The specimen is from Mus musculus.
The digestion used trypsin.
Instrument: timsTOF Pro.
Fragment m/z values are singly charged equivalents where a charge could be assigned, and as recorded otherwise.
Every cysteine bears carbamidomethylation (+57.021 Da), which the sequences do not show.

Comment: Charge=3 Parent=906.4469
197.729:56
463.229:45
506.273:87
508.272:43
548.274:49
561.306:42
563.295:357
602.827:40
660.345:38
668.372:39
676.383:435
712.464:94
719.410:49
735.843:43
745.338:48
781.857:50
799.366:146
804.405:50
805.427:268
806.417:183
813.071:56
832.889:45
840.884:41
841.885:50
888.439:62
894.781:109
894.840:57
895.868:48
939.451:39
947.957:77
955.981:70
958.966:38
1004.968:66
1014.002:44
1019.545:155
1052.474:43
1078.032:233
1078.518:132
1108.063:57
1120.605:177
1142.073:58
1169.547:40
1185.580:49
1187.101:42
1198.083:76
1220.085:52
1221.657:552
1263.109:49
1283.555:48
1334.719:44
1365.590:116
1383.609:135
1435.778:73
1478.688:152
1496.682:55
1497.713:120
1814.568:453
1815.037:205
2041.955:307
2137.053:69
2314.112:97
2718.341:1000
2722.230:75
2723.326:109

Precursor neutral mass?
Applying (m/z − 1.00728) × 3 yields 2716.319 Da.

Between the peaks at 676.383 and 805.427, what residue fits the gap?
The gap equals 129.044 and corresponds to glutamate (E), which has a residue mass of 129.043.

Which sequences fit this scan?
EAFSLFDKDGDGTITTK[hydroxyisobutyryl]ELGTVMR [0.90]

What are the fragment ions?
506.273 (y4) | 563.295 (y5) | 676.383 (y6) | 805.427 (y7) | 1019.545 (y8) | 1120.605 (y9) | 1221.657 (y10) | 1334.719 (y11) | 1435.778 (y12) | 804.405 (y14++) | 1142.073 (y20++) | 1185.580 (y21++) | 548.274 (b5) | 1383.609 (b13) | 1496.682 (b14) | 799.366 (b15++) | 2041.955 (b18) | 1078.032 (b19++) | 602.827 (y10-NH3++) | 1365.590 (b13-H2O) | 1478.688 (b14-H2O) | 840.884 (b16-H2O++) | 947.957 (b17-H2O++) | 2137.053 (b19-H2O) | 1198.083 (b22-NH3++) | 1263.109 (b23-H2O++)

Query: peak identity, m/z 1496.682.
Peak at m/z 1496.682, assigned b14: the first 14 residues (EAFSLFDKDGDGTI), charge 1+.

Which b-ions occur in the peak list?
b5, b13, b14, b15, b18 and b19.